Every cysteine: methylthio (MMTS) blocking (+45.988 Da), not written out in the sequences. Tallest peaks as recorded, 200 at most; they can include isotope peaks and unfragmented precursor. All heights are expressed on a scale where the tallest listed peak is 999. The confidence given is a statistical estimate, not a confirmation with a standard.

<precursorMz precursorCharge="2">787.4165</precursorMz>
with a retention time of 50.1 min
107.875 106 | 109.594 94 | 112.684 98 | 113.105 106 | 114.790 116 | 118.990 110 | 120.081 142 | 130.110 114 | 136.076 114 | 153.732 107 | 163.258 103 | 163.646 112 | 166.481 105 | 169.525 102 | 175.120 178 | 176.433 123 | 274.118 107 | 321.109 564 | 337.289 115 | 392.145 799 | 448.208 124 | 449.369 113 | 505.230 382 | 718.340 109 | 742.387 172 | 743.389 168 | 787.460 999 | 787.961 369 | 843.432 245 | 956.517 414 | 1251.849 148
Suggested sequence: [Formyl]-YEALLLTHETSIR, 90%
Mass error: +2.3 ppm
Share of listed intensity explained: 46%
Bond coverage: 7 of 12
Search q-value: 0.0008
Protein match: Fibrinogen gamma chain (Fgg, Q8VCM7)
Location: 121-133
Taxon: Mus musculus
Annotation: 392.145 b3, 321.109 b2, 956.517 y8, 505.230 b4, 843.432 y7, 175.120 y1, 742.387 y6, 743.389 y6 isotope, 136.076 Y immonium

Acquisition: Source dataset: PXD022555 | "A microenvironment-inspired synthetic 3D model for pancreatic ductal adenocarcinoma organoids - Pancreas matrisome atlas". Sample from Mus musculus. The sample: strain: C57BL/6; material: pancreas; health: normal; extract: extracellular matrix proteins. Proteins were proteolysed with trypsin. Instrument used: Q Exactive HF-X.